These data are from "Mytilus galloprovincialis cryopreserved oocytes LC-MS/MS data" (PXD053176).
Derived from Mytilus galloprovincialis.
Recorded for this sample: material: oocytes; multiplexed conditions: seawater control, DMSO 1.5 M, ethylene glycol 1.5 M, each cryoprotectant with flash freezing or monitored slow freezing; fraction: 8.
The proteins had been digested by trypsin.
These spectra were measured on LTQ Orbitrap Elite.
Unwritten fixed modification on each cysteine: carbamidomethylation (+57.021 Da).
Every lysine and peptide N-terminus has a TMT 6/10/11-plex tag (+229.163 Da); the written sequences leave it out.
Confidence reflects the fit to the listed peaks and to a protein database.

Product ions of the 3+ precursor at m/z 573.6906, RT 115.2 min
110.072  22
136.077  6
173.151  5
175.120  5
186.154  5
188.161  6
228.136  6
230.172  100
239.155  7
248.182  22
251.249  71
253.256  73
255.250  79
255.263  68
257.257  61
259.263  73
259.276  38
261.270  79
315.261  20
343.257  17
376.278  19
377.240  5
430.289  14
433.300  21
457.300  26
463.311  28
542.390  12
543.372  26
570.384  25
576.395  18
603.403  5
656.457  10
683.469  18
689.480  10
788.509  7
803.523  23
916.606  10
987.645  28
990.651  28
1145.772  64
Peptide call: TVLITGSNTGIGK
Match probability: 0.90
Calculated monoisotopic mass: 1718.0344 Da
Mass error: +9.1 ppm
Matched intensity: 17%
Bond coverage: 6 of 12
From protein: Uncharacterized protein (MGAL_10B083027, A0A8B6GMW0)
Observed mass: 1718.050 Da
Stretches of unproven order: T1-V2, T5-T9, G10-I11
Ion assignments: y1 = 376.278, y2 = 433.300, y4 = 603.403, b2 = 430.289, b3 = 543.372, b4 = 656.457, whole tag = 230.172